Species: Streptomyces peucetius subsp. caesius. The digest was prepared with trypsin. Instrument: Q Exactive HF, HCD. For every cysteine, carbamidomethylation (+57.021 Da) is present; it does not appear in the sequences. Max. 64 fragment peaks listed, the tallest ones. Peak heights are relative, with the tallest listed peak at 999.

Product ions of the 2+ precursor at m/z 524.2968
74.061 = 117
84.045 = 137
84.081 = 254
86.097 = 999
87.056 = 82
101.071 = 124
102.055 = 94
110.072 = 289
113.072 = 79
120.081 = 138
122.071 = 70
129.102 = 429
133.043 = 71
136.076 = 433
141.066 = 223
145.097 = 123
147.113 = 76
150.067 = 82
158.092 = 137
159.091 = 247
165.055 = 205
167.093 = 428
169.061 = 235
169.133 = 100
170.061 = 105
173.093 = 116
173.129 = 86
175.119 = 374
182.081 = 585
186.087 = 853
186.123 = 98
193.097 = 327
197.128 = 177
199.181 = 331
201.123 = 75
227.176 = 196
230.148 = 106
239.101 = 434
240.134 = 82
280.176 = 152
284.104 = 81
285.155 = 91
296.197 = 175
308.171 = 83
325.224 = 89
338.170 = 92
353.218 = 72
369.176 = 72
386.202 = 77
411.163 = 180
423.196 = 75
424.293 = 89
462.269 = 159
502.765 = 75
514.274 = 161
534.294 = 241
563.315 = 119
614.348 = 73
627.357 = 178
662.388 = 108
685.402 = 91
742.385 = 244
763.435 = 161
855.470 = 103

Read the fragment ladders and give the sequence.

Given a precursor m/z of 524.2968 and a charge of 2+, the neutral mass equals 1046.579 Da.

y series from the C-terminal end, starting value H2O + H+ (19.018):
y1 182.081: +163.063 = Y
y2 239.101: +57.020 = G
y3 338.170: +99.069 = V
y5 534.294: +196.124 = a gap that may be P + V (this step gives no order)
y6 662.388: +128.094 = K
y7 763.435: +101.047 = T
Delta mass, final y ion to intact peptide (MH+): 284.15 = a gap that may be Q + R (this step gives no order)

Starting from a proton (1.007), the b series reads from the N-terminus:
b2 186.087: +185.080 = a gap that may be A + N, or G + Q (this step gives no order)
b3 285.155: +99.068 = V
b4 386.202: +101.047 = T

Partial sequence: <185.080>VTK<196.124>VGY.

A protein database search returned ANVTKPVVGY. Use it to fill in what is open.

185.080 = AN (calculated 185.080)
196.124 = PV (calculated 196.121)
Its calculated mass is 1046.576 Da, and the precursor gives 1046.579.

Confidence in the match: almost certain
Interpreted peaks: y1 182.081; y2 239.101; y3 338.170; y5 534.294; y6 662.388; y7 763.435; b2 186.087; b3 285.155; b4 386.202; b2-NH3 169.061; b4-NH3 369.176; a2 158.092; int PVV 296.197; int KPV 325.224; int PVVG 353.218; int KPVV 424.293; T immonium 74.061; K-NH3 immonium 84.081; N immonium 87.056; Y immonium 136.076